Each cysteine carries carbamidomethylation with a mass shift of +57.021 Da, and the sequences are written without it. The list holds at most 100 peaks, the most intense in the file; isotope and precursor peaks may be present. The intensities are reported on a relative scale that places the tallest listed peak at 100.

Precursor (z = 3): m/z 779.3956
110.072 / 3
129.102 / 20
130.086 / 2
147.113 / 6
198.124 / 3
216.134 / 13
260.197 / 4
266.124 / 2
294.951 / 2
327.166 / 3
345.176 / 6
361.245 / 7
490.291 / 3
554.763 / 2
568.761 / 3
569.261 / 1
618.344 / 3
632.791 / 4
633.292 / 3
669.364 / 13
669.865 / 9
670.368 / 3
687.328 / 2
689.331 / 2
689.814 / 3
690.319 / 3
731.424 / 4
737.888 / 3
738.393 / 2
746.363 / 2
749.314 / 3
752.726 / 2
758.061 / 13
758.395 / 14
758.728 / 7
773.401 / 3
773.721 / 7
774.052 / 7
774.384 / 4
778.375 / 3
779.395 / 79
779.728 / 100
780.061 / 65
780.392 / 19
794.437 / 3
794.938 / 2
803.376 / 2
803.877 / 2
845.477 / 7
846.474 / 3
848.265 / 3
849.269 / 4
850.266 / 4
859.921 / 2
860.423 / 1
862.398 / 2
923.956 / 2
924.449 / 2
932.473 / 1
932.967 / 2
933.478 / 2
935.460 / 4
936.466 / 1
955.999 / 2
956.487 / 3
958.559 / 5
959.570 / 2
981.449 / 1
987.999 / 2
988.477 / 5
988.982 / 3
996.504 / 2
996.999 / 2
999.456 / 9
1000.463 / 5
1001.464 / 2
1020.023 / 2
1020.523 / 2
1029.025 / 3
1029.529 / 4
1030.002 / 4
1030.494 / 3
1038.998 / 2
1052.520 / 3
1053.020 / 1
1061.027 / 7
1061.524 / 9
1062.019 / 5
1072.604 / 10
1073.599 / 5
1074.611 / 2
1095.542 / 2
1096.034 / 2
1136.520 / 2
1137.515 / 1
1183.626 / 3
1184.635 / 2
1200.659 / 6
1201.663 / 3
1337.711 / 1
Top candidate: SKEQM[Oxidation]ELHHQNLNLQETLK
Probability correct: 0.99
Mass error: +2.5 ppm; Precursor neutral mass: 2335.165 Da; Order taken from the database: S1-K2, M5-E6
Explained peaks: 110.072 -> imm. H, 129.102 -> y1-H2O, 130.086 -> y1-NH3, 147.113 -> y1, 198.124 -> b2-H2O, 216.134 -> b2, 260.197 -> y2, 266.124 -> int(HQ), 327.166 -> b3-H2O, 345.176 -> b3, 361.245 -> y3, 490.291 -> y4, 568.761 -> b9++, 569.261 -> b9++ iso1, 618.344 -> y5, 632.791 -> b10++, 633.292 -> b10++ iso1, 669.364 -> y11++, 669.865 -> y11++ iso1, 670.368 -> y11++ iso2, 689.814 -> b11++, 690.319 -> b11++ iso1, 731.424 -> y6, 737.888 -> y12++, 738.393 -> y12++ iso1, 746.363 -> b12++, 749.314 -> b6, 758.061 -> precursor-CH4SO+++, 758.395 -> precursor-CH4SO+++ iso1, 758.728 -> precursor-CH4SO+++ iso2, 773.401 -> precursor-H2O+++, 773.721 -> precursor-NH3+++, 774.052 -> precursor-NH3+++ iso1, 774.384 -> precursor-NH3+++ iso2, 779.395 -> precursor+++, 779.728 -> precursor+++ iso1, 780.061 -> precursor+++ iso2, 780.392 -> precursor+++ iso3, 794.437 -> y13++, 794.938 -> y13++ iso1, 803.376 -> b13++, 803.877 -> b13++ iso1, 845.477 -> y7, 846.474 -> y7 iso1, 859.921 -> b14++, 860.423 -> b14++ iso1, 862.398 -> b7, 923.956 -> b15++, 932.473 -> y15++, 932.967 -> y15++ iso1, 935.460 -> b8-CH4SO, 936.466 -> b8-CH4SO iso1, 958.559 -> y8, 959.570 -> y8 iso1, 981.449 -> b8-H2O, 987.999 -> y16-NH3++, 988.477 -> b16++, 988.982 -> b16++ iso1, 996.504 -> y16++, 996.999 -> y16++ iso1, 999.456 -> b8, 1000.463 -> b8 iso1, 1001.464 -> b8 iso2, 1029.025 -> y17-CH4SO++, 1029.529 -> y17-CH4SO++ iso1, 1030.002 -> b17-H2O++, 1038.998 -> b17++, 1052.520 -> y17-NH3++, 1053.020 -> y17-NH3++ iso1, 1061.027 -> y17++, 1061.524 -> y17++ iso1, 1062.019 -> y17++ iso2, 1072.604 -> y9, 1073.599 -> y9 iso1, 1074.611 -> y9 iso2, 1095.542 -> b18++, 1096.034 -> b18++ iso1, 1136.520 -> b9, 1137.515 -> b9 iso1, 1183.626 -> y10-NH3, 1184.635 -> y10-NH3 iso1, 1200.659 -> y10, 1201.663 -> y10 iso1, 1337.711 -> y11

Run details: Derived from Homo sapiens. For digestion, trypsin was used. The fragmentation method was HCD.